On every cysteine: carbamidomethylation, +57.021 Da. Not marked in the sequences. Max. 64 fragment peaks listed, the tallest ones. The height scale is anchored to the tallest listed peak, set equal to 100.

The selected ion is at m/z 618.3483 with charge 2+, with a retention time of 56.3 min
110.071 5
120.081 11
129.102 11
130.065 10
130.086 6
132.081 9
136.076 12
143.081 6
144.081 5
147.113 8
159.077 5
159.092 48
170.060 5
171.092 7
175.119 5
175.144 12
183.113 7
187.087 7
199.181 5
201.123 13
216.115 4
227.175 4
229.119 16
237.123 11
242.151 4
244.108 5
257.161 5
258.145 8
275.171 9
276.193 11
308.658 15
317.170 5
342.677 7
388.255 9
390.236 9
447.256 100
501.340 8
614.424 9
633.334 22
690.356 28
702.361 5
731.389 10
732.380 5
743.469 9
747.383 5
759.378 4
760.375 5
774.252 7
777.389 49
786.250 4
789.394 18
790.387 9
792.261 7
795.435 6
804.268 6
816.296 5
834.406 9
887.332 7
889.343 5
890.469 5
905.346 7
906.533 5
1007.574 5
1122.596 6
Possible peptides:
#1 LDTYEILIQK 99%
Error: +0.9 ppm
Share of listed intensity explained: 20%
Backbone bonds with an ion: 9 of 9
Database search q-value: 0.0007
Protein match: Transferrin receptor protein 1 (Tfrc, Q99376)
Position in protein: 571-580
Protein's organism: Rattus norvegicus
Observed mass: 1234.682 Da
Stretches of unproven order: none
Ions assigned: y1 (147.11); y2 (275.17); y3 (388.26); y4 (501.34); y5 (614.42); y6 (743.47); y7 (906.53); y8 (1007.57); y9 (1122.60); b2 (229.12); y1-H2O (129.10); y1-NH3 (130.09); y2-H2O (257.16); y2-NH3 (258.15); a2 (201.12); imm(Y) (136.08)

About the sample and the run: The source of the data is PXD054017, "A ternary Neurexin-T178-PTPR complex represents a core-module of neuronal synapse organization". The study's record names Mus musculus and Rattus norvegicus. Experimental condition: genotype: T178B knockdown (shRNA); treatment: affinity purification with anti-PTPRS; method: Q Exactive HF-X, HCD top25. Proteolytic enzyme: trypsin.